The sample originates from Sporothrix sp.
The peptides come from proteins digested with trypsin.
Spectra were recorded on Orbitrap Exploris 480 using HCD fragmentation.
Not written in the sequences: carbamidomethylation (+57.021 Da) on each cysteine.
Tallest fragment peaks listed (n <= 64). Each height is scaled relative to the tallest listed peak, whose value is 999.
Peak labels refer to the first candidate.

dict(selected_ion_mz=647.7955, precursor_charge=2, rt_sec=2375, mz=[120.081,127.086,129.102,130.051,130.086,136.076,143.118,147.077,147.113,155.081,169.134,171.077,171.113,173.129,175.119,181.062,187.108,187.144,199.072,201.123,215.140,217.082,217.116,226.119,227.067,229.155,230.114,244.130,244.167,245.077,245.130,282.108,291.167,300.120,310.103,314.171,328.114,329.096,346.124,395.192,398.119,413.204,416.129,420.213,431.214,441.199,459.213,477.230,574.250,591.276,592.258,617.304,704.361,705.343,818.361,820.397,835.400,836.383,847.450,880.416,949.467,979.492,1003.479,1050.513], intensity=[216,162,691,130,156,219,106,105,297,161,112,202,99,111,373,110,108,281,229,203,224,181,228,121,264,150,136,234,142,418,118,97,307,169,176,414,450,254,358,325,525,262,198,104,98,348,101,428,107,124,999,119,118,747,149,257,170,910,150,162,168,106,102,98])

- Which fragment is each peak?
  * 129.102 = y1-H2O
* 130.086 = y1-NH3
* 147.113 = y1
* 187.144 = internal-TI-CO
* 215.140 = internal-TI
* 217.082 = a2
* 217.116 = y2-NH3
* 227.067 = b2-H2O
* 245.077 = b2
* 245.130 = internal-IM
* 291.167 = y3
* 328.114 = b3-H2O
* 346.124 = b3
* 420.213 = y4
* 431.214 = a4
* 441.199 = b4-H2O
* 459.213 = b4
* 477.230 = y5
* 574.250 = y6-H2O
* 592.258 = y6
* 705.343 = y7
* 818.361 = b7
* 836.383 = y8
* 949.467 = y9
* 1050.513 = y10

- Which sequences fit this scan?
  EDTIMLN[+0.9840]GEGSK
Est. probability: 0.98
Alternative assignments: -

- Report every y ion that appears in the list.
  y1, y3, y4, y5, y6, y7, y8, y9 and y10.

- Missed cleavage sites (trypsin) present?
  Missed sites: 0.

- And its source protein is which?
  Chaperonin (HSP60, A0ABP0BD99, Sporothrix eucalyptigena), residues 361 to 372; number of other genes with the same peptide: 1.